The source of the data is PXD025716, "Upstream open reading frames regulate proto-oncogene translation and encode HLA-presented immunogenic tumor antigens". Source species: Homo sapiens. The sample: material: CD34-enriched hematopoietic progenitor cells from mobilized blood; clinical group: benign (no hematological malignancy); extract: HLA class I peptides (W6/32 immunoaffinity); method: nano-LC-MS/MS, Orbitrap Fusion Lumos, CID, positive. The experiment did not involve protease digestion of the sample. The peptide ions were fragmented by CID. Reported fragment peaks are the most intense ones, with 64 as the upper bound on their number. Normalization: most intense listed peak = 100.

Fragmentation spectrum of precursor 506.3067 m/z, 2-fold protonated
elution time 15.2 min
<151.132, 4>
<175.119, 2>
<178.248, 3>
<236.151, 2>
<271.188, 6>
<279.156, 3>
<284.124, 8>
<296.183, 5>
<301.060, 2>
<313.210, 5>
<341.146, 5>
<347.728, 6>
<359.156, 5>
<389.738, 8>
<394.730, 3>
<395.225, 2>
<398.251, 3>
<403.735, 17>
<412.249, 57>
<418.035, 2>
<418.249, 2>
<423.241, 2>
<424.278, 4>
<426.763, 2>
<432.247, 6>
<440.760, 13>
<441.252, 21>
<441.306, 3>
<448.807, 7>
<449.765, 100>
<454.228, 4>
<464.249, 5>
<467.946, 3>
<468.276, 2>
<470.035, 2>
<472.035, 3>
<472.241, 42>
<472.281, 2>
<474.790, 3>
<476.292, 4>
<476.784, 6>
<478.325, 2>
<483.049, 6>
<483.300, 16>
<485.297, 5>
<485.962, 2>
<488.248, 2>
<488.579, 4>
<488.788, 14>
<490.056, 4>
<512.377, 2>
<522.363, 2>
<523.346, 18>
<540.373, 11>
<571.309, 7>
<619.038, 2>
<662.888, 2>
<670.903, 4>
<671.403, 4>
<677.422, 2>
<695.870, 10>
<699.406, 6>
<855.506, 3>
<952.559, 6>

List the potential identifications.
1. RRKVPGEGL: 99%

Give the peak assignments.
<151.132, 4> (unknown)
<175.119, 2> (unknown)
<178.248, 3> (unknown)
<236.151, 2> (unknown)
<271.188, 6> (unknown)
<279.156, 3> (unknown)
<284.124, 8> (PGE internal)
<296.183, 5> (b2-NH3)
<301.060, 2> (unknown)
<313.210, 5> (b2)
<341.146, 5> (PGEG internal)
<347.728, 6> (b6++)
<359.156, 5> (unknown)
<389.738, 8> (unknown)
<394.730, 3> (unknown)
<395.225, 2> (unknown)
<398.251, 3> (unknown)
<403.735, 17> (b7-NH3++)
<412.249, 57> (b7++)
<418.035, 2> (unknown)
<418.249, 2> (unknown)
<423.241, 2> (unknown)
<424.278, 4> (b3-NH3)
<426.763, 2> (unknown)
<432.247, 6> (b8-NH3++)
<440.760, 13> (b8++)
<441.252, 21> (unknown)
<441.306, 3> (b3)
<448.807, 7> (unknown)
<449.765, 100> (unknown)
<454.228, 4> (y5-H2O)
<464.249, 5> (unknown)
<467.946, 3> (unknown)
<468.276, 2> (unknown)
<470.035, 2> (unknown)
<472.035, 3> (unknown)
<472.241, 42> (y5)
<472.281, 2> (unknown)
<474.790, 3> (unknown)
<476.292, 4> (unknown)
<476.784, 6> (unknown)
<478.325, 2> (unknown)
<483.049, 6> (unknown)
<483.300, 16> (unknown)
<485.297, 5> (unknown)
<485.962, 2> (unknown)
<488.248, 2> (unknown)
<488.579, 4> (unknown)
<488.788, 14> (unknown)
<490.056, 4> (unknown)
<512.377, 2> (a4)
<522.363, 2> (b4-H2O)
<523.346, 18> (b4-NH3)
<540.373, 11> (b4)
<571.309, 7> (y6)
<619.038, 2> (unknown)
<662.888, 2> (unknown)
<670.903, 4> (unknown)
<671.403, 4> (unknown)
<677.422, 2> (b6-NH3)
<695.870, 10> (unknown)
<699.406, 6> (y7)
<855.506, 3> (y8)
<952.559, 6> (unknown)

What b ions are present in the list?
b2, b3, b4, b6, b7 and b8.

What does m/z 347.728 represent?
The ion at m/z 347.728 is b6++, corresponding to the first 6 residues (RRKVPG), charge 2+.

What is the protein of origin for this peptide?
DnaJ homolog subfamily B member 1 (DNAJB1, P25685), residues 294 to 302.